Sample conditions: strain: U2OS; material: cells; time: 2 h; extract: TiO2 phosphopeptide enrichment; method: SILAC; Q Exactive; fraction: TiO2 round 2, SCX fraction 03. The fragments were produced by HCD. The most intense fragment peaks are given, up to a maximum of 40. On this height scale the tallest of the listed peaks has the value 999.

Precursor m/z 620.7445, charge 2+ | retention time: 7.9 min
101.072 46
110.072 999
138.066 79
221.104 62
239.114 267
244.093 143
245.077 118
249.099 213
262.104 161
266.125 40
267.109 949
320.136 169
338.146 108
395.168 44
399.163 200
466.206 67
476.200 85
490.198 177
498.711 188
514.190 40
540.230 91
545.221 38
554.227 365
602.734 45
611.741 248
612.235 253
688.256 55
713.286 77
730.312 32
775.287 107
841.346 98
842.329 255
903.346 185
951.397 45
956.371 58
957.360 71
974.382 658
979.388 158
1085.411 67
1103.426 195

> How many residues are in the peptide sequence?
The peptide is 12 residues long.

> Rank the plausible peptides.
1. HEAGASSSDHQD, confident

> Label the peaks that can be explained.
101.072 -> Imm-Q, 110.072 -> Imm-H, 239.114 -> a2, 244.093 -> y2-H2O, 245.077 -> y2-NH3, 249.099 -> b2-H2O, 262.104 -> y2, 266.125 -> int HQ, 267.109 -> b2, 320.136 -> b3-H2O, 338.146 -> b3, 395.168 -> b4, 399.163 -> y3, 466.206 -> b5, 490.198 -> b10^2+, 514.190 -> y4, 545.221 -> b11-H2O^2+, 554.227 -> b11^2+, 611.741 -> precursor-H2O^2+, 612.235 -> precursor-NH3^2+, 688.256 -> y6, 775.287 -> y7, 842.329 -> b9, 903.346 -> y9, 951.397 -> a10, 956.371 -> y10-H2O, 957.360 -> y10-NH3, 974.382 -> y10, 979.388 -> b10, 1085.411 -> y11-H2O, 1103.426 -> y11